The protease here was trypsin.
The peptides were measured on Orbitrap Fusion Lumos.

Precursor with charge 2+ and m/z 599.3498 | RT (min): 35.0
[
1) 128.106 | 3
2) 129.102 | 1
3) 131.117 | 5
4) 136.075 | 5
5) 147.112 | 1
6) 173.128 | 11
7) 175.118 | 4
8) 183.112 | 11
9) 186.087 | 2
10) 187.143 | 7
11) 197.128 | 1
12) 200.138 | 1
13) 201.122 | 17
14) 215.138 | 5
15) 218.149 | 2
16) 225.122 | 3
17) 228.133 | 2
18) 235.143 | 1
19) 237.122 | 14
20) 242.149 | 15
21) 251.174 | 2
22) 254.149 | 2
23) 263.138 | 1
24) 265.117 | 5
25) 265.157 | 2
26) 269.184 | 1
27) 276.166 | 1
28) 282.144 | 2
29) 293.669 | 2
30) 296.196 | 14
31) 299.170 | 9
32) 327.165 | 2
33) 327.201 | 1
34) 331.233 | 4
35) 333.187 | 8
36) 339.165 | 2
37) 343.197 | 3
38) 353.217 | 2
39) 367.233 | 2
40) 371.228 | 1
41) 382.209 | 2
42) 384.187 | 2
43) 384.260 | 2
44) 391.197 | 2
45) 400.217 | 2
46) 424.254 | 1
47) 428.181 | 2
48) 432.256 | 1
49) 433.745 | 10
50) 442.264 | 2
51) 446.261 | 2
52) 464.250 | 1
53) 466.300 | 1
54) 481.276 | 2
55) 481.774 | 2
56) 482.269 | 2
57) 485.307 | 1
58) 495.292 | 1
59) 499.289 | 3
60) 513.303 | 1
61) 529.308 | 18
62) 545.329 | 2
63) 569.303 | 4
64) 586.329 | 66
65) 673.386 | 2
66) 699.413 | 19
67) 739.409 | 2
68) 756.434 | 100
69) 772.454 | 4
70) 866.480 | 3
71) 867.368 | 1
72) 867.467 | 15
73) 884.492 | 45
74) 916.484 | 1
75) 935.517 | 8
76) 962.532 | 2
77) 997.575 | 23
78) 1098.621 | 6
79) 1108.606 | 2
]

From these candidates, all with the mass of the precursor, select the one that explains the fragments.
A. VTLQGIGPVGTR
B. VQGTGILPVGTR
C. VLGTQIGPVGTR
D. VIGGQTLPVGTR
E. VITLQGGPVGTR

VTLQGIGPVGTR, candidate A.

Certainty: 99%
Ion assignments:
* 173.13 = a2
* 175.12 = y1
* 183.11 = b2-H2O
* 186.09 = QG internal
* 187.14 = TL-CO internal
* 197.13 = PV internal
* 201.12 = b2
* 215.14 = TL internal
* 228.13 = GIG internal
* 242.15 = LQ internal
* 254.15 = GPV internal
* 276.17 = y2
* 293.67 = y6^2+
* 296.20 = b3-H2O
* 299.17 = LQG internal
* 333.19 = y3
* 343.20 = TLQ internal
* 367.23 = IGPV internal
* 400.22 = TLQG internal
* 424.25 = b4-H2O
* 432.26 = y4
* 433.75 = y9-H2O^2+
* 442.26 = b4
* 481.28 = b5-H2O
* 499.29 = b5
* 529.31 = y5
* 569.30 = y6-NH3
* 586.33 = y6
* 699.41 = y7
* 739.41 = y8-NH3
* 756.43 = y8
* 866.48 = y9-H2O
* 867.47 = y9-NH3
* 884.49 = y9
* 997.58 = y10
* 1098.62 = y11
Another precursor seems to contribute: TYYVQVIDAK, charge 2, m/z 600.32; its peaks: y1 147.11, y2 218.15, b2 265.12, b3 428.18, y4 446.26, y5 545.33, y6 673.39, y7 772.45, y8 935.52